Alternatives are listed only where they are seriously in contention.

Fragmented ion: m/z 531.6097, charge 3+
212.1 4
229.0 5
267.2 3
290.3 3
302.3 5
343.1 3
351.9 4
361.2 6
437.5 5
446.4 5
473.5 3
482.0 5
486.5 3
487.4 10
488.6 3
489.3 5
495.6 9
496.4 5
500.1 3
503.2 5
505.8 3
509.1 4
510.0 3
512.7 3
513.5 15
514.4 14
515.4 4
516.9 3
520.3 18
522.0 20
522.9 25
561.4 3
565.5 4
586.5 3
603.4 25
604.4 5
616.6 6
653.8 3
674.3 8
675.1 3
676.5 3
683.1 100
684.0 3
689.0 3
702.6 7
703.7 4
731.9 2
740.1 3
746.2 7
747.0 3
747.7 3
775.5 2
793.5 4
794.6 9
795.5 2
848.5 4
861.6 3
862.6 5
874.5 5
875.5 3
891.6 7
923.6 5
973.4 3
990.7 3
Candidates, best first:
  NNPTHLDVVNQSVR 0.99
Error: +0.4 ppm; Intensity explained: 41%; Observed mass: 1591.807 Da
Labelled peaks: y12++ 683.1; y5 603.4; b9++ 495.6; y12-H2O++ or y12-NH3++ 674.3; y6 702.6; b8 891.6; y3 361.2; y4 489.3; b2 229.0; y5 iso1 604.4; y6 iso1 703.7; b9 990.7; y13++ 740.1

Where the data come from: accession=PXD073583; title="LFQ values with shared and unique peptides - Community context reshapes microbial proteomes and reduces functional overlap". Conditions of this sample: medium: YCFA medium. The protease here was trypsin. Fragmentation = CID. Low-resolution MS/MS; allow 0.5 m/z on fragment masses.